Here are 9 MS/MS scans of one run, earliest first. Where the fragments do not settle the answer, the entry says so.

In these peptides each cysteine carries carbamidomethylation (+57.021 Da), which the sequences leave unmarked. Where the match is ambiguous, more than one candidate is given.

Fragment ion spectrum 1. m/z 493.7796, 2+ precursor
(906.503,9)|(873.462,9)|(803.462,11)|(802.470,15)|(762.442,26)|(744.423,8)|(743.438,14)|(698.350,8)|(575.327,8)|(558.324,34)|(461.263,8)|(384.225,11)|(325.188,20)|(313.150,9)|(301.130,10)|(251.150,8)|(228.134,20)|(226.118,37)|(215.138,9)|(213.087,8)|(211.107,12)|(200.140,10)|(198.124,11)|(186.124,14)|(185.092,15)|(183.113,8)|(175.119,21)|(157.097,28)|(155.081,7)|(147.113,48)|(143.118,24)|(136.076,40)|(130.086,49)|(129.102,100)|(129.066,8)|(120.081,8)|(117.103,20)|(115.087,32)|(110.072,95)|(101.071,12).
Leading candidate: unidentified

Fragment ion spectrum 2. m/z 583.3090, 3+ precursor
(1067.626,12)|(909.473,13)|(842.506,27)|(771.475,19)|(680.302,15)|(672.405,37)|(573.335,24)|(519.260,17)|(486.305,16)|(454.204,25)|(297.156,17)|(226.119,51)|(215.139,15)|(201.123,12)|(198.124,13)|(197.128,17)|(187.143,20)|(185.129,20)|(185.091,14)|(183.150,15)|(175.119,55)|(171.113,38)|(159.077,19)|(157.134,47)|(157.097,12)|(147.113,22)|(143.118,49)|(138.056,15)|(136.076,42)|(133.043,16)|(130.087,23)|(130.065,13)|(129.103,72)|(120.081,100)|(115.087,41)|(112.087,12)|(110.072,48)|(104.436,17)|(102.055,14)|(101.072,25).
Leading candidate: PQNNPEPQAVVSPITR via the M+1 peak (secure)
Cleavages seen: 9 of 15; Order not shown by the fragments: P1-Q2, P5-E6, P7-Q8, P13-T15
Assignments: imm. Q 101.072, imm. E 102.055, imm. R-NH3 112.087, y1 175.119, a2 198.124, b2 226.119, int. PQA 297.156, b4 454.204, y4 486.305, y5 573.335, y6 672.405, b6 680.302, y7 771.475, y8 842.506, y10 1067.626

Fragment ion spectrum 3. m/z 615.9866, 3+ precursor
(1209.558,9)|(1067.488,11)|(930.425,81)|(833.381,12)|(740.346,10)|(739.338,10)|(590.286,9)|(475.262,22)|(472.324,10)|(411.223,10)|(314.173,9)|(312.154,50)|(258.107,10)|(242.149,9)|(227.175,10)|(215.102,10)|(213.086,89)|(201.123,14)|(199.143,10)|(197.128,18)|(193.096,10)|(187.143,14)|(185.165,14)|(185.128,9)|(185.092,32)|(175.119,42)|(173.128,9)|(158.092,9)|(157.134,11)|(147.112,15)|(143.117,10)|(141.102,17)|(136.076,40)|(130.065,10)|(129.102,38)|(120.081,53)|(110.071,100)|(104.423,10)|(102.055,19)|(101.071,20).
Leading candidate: PDVVLLAAHPAGDDTAQR (secure)
Cleavages seen: 10 of 17; Cleavage: one end was not made by the enzyme; Order not shown by the fragments: P1-D2, A11-D13, T15-Q17
Assignments: imm. Q 101.071, imm. H 110.071, int. LA-CO 157.134, y1-NH3 158.092, y1 175.119, a2 185.092, int. LA 185.128, int. VV 199.143, b2 213.086, int. DV 215.102, int. LL 227.175, b3 312.154, int. DVV 314.173, b4 411.223, y4 475.262, y5 590.286, y8 833.381, y9 930.425, y10 1067.488, y12 1209.558

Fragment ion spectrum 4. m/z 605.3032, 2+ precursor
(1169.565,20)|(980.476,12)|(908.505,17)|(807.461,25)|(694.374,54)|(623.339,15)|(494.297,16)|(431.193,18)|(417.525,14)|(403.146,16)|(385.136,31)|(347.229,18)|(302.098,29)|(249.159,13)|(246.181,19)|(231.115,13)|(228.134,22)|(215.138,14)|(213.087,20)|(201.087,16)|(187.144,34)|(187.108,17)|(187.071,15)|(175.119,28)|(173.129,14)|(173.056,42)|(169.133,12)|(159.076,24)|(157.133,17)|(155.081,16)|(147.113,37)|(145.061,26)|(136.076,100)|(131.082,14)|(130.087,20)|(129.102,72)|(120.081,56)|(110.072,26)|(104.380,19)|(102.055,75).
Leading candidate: N[Deamidated]GETIAEFTVK (secure)
Cleavages seen: 9 of 10; Order not shown by the fragments: N1-G2
Assignments: imm. E 102.055, imm. F 120.081, y1-H2O 129.102, y1-NH3 130.087, a2 145.061, y1 147.113, b2 173.056, y2 246.181, b3 302.098, y3 347.229, b4-H2O 385.136, b4 403.146, y4 494.297, y5 623.339, y6 694.374, y7 807.461, y8 908.505

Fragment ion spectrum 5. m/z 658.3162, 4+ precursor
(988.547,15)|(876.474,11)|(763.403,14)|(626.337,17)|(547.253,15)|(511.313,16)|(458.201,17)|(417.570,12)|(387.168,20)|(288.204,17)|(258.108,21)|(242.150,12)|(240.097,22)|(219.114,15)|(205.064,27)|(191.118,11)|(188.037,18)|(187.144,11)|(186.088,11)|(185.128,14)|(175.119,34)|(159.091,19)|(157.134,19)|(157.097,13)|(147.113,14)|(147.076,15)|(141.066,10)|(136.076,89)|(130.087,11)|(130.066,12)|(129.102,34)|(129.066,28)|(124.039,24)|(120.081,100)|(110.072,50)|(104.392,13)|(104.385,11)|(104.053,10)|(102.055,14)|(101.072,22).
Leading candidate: EQFAALANGYDMQWQIHDAHRK via the M+1 peak (probable); alternatively EQFAALAN[Deamidated]GYDMQWQIHDAHRK (outside chance)
Cleavages seen: 7 of 21; Order not shown by the fragments: E1-Q2, F3-A5, L6-Q15, A19-R21
Assignments for the first candidate: imm. Q 101.072, a1 102.055, imm. M 104.053, imm. H 110.072, imm. F 120.081, y1-H2O 129.102, y1-NH3 130.087, imm. Y 136.076, y1 147.113, int. AL-CO 157.134, imm. W 159.091, int. AL 185.128, int. AN 186.088, int. FA-CO 191.118, int. FA 219.114, b2-H2O 240.097, int. QI 242.150, b2 258.108, b3-H2O 387.168, b4-H2O 458.201, y4 511.313, b5 547.253, y5 626.337, y6 763.403, y7 876.474

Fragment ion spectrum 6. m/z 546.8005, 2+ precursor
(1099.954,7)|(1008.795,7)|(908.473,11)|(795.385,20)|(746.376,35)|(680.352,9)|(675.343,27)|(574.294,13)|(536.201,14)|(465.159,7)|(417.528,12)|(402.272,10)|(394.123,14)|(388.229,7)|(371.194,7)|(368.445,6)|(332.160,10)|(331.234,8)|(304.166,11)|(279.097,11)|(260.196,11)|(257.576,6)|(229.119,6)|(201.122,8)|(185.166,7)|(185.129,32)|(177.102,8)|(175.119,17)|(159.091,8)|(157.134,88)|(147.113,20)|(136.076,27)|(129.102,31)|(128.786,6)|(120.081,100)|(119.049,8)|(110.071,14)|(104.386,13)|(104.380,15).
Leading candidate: ALIDYDAALK (secure)
Cleavages seen: 6 of 9; Order not shown by the fragments: A1-L2, D4-D6
Assignments: y1-H2O 129.102, imm. Y 136.076, y1 147.113, a2 157.134, b2 185.129, y2 260.196, y3 331.234, int. DAAL 371.194, int. DYD 394.123, y4 402.272, int. DYDA 465.159, y7 795.385, y8 908.473

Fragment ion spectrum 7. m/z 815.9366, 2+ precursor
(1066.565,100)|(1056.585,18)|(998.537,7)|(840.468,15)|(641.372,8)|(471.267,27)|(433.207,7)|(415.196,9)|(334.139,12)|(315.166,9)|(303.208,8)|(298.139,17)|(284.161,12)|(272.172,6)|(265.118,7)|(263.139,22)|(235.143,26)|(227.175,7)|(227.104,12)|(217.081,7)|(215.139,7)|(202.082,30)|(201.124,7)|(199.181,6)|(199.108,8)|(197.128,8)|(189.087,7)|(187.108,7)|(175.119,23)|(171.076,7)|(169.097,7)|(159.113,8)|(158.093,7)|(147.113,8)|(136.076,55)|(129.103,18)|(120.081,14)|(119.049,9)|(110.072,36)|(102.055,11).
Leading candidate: VYTSLPEAQGLPGAAR via the M+1 peak (probable)
Cleavages seen: 6 of 15; Order not shown by the fragments: V1-Y2, T3-L5, P6-E7, A8-Q9, G10-L11, P12-A15
Assignments: imm. E 102.055, imm. Y 136.076, y1-NH3 158.093, int. TS-H2O 171.076, y1 175.119, int. TS 189.087, int. PE-CO 199.108, int. SL 201.124, int. PE 227.104, a2 235.143, b2 263.139, int. YT 265.118, int. PEA 298.139, b4-H2O 433.207, y5 471.267, y7 641.372, y9 840.468, y11 1066.565

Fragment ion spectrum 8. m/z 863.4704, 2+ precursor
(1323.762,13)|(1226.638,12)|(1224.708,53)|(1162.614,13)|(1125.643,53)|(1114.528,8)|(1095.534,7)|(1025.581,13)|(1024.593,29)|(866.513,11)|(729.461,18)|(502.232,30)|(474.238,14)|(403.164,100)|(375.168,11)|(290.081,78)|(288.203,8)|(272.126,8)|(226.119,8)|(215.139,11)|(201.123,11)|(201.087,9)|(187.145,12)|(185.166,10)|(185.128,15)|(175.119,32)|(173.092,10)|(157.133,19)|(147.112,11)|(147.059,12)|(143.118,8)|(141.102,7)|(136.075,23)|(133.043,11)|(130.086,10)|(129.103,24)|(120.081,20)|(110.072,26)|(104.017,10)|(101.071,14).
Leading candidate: unidentified

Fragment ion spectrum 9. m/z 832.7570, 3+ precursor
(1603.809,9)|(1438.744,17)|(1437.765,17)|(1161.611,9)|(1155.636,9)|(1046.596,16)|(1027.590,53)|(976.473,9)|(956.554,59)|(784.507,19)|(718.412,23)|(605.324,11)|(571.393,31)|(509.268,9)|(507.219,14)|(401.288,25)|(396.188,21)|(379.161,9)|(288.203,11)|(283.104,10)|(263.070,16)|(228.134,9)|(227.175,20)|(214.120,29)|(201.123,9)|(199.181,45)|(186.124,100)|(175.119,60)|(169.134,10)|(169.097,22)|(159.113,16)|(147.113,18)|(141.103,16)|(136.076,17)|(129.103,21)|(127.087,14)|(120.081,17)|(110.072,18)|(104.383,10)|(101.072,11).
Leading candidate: NVSDGIAHVHASFN[Deamidated]NTIITITDR (probable)
Cleavages seen: 7 of 22; Order not shown by the fragments: N1-V2, S3-V9, H10-F13, N15-I17, T19-D22
Assignments: imm. H 110.072, imm. F 120.081, y1 175.119, a2 186.124, b2 214.120, y5 605.324, y6 718.412, y9 1046.596, y10 1161.611, y14 1603.809

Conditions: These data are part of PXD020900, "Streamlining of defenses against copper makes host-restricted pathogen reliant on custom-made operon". Organism: Bordetella bronchiseptica. Conditions of this sample: material: cells; medium: Stainer-Scholte medium. Cleavage enzyme: trypsin. Analysis was carried out on Q Exactive.